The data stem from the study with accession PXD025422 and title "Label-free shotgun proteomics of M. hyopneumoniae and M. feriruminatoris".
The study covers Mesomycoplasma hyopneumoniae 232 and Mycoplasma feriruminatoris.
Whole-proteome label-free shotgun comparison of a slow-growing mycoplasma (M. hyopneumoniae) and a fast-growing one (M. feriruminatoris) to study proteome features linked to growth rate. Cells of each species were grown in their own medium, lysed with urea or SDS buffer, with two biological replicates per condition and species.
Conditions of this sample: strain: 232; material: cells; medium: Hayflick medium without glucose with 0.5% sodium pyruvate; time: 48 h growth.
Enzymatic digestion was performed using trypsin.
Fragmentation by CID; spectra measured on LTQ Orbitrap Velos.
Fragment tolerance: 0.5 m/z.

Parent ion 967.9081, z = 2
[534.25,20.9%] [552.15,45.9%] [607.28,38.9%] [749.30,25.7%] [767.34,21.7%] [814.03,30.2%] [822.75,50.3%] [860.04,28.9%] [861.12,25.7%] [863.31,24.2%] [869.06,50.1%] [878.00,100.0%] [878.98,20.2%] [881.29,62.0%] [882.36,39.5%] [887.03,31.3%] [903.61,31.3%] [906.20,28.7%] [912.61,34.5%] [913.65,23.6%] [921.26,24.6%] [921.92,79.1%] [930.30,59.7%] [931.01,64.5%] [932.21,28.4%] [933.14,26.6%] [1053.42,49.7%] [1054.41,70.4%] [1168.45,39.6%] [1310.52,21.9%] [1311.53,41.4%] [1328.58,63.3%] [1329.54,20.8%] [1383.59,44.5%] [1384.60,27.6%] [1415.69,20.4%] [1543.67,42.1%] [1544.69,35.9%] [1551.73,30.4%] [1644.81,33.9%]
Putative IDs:
1. APNTPASGANGDGSMSQTQSG [strong]
Calculated monoisotopic mass: 1933.8072 Da; Mass error: -2.9 ppm; Cleavages seen: 9 of 20; Protein's organism: Achromobacter lyticus; Precursor neutral mass: 1933.802 Da; Stretches of unproven order: A1-T4, P5-A6, S7-A9, G11-D12, G13-M15, Q19-G21
Annotation: b6-H2O at 534.25 | b6 at 552.15 | y6 at 607.28 | b9-H2O at 749.30 | b9 at 767.34 | b10-H2O at 863.31 | b10 at 881.29 | b12 at 1053.42 | y11 at 1054.41 | y12 at 1168.45 | b15-H2O at 1310.52 | b15-NH3 at 1311.53 | b15 at 1328.58 | b15 M+1 at 1329.54 | y15 at 1383.59 | y15 M+1 at 1384.60 | b16 at 1415.69 | b17 at 1543.67 | b17 M+1 at 1544.69 | y17 at 1551.73 | b18 at 1644.81